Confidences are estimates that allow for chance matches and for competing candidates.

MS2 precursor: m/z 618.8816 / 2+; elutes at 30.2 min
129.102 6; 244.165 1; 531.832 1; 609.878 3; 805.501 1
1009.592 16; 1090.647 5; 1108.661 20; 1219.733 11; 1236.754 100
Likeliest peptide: KVGFFKRNLK - highly likely, 90%
Modifications: none; Monoisotopic mass: 1235.7503 Da; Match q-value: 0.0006; Source protein: Integrin alpha-L (ITGAL, P20701)
Matched peaks:
129.102 6 "y1-H2O+"; 244.165 1 "?"; 531.832 1 "?"; 609.878 3 "parent-H2O++"; 805.501 1 "y6+"
1009.592 16 "y8+"; 1090.647 5 "b9+"; 1108.661 20 "y9+"; 1219.733 11 "?"; 1236.754 100 "parent+"

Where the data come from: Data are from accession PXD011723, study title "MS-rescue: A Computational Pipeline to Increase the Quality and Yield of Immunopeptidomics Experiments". The sample analysed here came from Homo sapiens. The peptides under study were measured in the absence of a protease digestion step. For these measurements the instrument was Orbitrap Fusion Lumos.